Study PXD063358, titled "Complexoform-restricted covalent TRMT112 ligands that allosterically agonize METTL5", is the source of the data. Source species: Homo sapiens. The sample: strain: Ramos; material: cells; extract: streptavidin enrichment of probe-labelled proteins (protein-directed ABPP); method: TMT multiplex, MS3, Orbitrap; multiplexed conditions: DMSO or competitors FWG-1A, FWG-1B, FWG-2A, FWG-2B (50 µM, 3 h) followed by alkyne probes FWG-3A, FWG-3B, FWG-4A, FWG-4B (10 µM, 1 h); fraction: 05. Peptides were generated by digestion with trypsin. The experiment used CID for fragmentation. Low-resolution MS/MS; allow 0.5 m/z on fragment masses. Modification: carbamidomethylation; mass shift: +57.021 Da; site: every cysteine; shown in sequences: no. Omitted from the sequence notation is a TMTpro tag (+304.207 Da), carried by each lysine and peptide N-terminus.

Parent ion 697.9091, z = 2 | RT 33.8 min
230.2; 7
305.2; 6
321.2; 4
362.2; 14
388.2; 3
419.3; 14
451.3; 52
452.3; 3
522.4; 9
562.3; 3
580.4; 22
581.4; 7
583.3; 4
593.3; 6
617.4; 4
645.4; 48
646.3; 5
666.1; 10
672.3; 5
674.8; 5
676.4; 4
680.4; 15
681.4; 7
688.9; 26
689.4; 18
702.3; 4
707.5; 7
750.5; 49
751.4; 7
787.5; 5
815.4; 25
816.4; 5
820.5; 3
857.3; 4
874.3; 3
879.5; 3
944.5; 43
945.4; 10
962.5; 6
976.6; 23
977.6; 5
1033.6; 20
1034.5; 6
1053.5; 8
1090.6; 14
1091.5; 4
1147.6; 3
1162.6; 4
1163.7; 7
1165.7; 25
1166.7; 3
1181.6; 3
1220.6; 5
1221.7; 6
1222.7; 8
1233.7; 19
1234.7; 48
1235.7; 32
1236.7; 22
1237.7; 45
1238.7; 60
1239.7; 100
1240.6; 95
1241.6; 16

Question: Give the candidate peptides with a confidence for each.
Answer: GGPEGLEK
Conf.: very high, 99%

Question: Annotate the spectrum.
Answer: 451.3 [y1 +K] | 580.4 [y2 +E] | 750.5 [y4 +GL] | 879.5 [y5 +E] | 976.6 [y6 +P] | 1033.6 [y7 +G] | 362.2 [b1 +G] | 419.3 [b2 +G] | 645.4 [b4 +PE] | 702.3 [b5 +G] | 815.4 [b6 +L] | 944.5 [b7 +E] | 562.3 [y2-H2O] | 676.4 [y3-NH3] | 617.4 [a4] | 787.5 [a6] | 688.9 [precursor-H2O^2+] | 452.3 [y1 isotope] | 581.4 [y2 isotope] | 646.3 [b4 isotope] | 751.4 [y4 isotope] | 816.4 [b6 isotope] | 945.4 [b7 isotope] | 977.6 [y6 isotope] | 1034.5 [y7 isotope]

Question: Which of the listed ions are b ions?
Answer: b1, b2, b4, b5, b6 and b7.

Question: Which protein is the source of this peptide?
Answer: Erythroid differentiation-related factor 1 (EDRF1, Q3B7T1), residues 645 to 652.

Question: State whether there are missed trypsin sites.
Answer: Count: 0.